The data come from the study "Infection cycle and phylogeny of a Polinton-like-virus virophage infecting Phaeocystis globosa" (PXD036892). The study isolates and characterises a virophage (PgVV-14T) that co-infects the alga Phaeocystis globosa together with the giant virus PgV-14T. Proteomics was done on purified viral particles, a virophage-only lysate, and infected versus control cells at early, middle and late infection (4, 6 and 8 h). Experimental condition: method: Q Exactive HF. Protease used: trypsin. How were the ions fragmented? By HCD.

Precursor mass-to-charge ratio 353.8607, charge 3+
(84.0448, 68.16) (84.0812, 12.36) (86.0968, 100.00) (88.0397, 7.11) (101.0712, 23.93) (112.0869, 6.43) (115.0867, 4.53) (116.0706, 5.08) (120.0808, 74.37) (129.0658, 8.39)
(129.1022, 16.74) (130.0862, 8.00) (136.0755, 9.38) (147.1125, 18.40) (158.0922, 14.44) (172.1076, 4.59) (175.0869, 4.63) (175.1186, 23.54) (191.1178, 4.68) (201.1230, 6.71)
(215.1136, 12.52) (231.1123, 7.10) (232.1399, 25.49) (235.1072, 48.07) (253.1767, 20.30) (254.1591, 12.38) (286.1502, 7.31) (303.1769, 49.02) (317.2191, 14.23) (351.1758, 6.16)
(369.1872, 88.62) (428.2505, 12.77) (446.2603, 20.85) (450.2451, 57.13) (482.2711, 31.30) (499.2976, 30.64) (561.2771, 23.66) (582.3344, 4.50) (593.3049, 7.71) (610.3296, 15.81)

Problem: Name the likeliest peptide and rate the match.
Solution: RPDLQFAGR (99%)

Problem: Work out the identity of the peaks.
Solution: 175.1186 = y1, 232.1399 = y2, 303.1769 = y3, 450.2451 = y4, 254.1591 = b2, 369.1872 = b3, 482.2711 = b4, 610.3296 = b5, 158.0922 = y1-NH3, 215.1136 = y2-NH3, 286.1502 = y3-NH3, 561.2771 = y5-NH3, 351.1758 = b3-H2O, 593.3049 = b5-NH3, 582.3344 = a5, 129.0658 = internal AG, 84.0448 = Q-NH3 immonium, 86.0968 = L/I immonium, 88.0397 = D immonium, 101.0712 = Q immonium, 112.0869 = R-NH3 immonium, 120.0808 = F immonium

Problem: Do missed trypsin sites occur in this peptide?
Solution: No.

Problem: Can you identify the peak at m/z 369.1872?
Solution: m/z 369.1872 is assigned as b3, that is, the first 3 residues (RPD), charge 1+.

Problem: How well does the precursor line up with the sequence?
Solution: theoretical_mz=353.8613; error=-1.7 ppm.

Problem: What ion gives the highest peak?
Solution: m/z 86.0968 = L/I immonium; the immonium ion of leucine or isoleucine.